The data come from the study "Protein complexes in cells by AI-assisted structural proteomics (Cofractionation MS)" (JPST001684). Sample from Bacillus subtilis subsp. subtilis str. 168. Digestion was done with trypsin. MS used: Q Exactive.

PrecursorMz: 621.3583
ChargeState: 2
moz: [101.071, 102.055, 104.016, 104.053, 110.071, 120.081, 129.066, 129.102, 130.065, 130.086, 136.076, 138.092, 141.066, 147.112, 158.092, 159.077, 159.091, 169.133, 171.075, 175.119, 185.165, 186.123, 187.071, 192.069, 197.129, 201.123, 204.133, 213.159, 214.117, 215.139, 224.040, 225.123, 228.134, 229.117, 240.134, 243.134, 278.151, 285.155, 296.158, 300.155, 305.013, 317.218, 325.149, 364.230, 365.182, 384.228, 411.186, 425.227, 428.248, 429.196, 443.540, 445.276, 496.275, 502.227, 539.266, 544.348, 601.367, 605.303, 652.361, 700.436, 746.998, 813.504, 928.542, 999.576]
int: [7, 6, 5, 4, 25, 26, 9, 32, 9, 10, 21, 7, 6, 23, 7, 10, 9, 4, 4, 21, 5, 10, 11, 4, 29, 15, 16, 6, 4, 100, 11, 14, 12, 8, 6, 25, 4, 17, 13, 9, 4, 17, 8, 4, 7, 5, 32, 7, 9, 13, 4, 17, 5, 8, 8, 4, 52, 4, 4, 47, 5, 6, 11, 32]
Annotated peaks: 101.071 = imm(Q), 102.055 = a1, 129.102 = y1-H2O, 130.086 = y1-NH3, 147.112 = y1, 159.077 = int AD-CO, 185.165 = int IV-CO, 186.123 = y2-H2O, 187.071 = int AD, 201.123 = int DI-CO, 204.133 = y2, 213.159 = int IV, 215.139 = a2, 225.123 = b2-H2O, 228.134 = int VQ, 229.117 = int DI, 243.134 = b2, 285.155 = int GVQ, 296.158 = b3-H2O, 300.155 = int IAD, 317.218 = y3, 411.186 = b4-H2O, 428.248 = y4-NH3, 429.196 = b4, 445.276 = y4, 544.348 = y5, 601.367 = y6, 700.436 = y7, 928.542 = y9, 999.576 = y10
Best candidate: EIADIVGVQLGK, 99%
Monoisotopic mass: 1240.7027 Da; Mass error: -0.5 ppm; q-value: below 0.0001; Organism: Bacillus subtilis; Precursor neutral mass: 1240.702 Da